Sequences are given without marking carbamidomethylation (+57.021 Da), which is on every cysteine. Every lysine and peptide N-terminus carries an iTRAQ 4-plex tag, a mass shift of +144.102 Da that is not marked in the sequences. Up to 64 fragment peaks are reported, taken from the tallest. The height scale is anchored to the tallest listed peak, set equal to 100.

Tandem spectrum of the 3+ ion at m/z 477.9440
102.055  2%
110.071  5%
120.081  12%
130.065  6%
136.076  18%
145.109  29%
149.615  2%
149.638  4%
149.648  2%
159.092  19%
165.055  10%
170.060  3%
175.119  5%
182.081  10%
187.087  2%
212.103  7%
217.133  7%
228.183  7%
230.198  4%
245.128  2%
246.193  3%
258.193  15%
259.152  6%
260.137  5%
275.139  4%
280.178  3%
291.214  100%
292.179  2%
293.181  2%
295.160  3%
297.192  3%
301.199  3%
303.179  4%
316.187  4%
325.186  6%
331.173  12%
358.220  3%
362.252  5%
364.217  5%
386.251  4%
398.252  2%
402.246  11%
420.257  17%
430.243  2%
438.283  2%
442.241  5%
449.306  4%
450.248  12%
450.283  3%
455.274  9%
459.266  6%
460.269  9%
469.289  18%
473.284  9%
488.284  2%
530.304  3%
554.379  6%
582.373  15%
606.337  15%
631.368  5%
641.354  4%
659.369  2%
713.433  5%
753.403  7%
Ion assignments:
y1 +K	291.214
y2 +E	420.257
y3 +W	606.337
y4 +F	753.403
b1 +I	258.193
b3 +PN	469.289
b4 +L	582.373
y2-H2O	402.246
y3-NH3^2	295.160
a1	230.198
a4	554.379
int PN	212.103
int PF-CO	217.133
int PF	245.128
int PNL	325.186
imm. E	102.055
imm. F	120.081
imm. W	159.092
tag ion	145.109
Call: IPNLPFWEK
ID confidence: 99%
Other contenders: none found
PTMs: only the fixed ones; Matched intensity: 56%; Protein match: Spermatogenesis-associated serine-rich protein 1 (Spats1, A2RRY8); Protein positions: 220-228

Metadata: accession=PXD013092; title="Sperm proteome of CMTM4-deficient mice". The analysed material came from Mus musculus. For digestion, trypsin was used. The mass spectrometer used for acquisition was Q Exactive.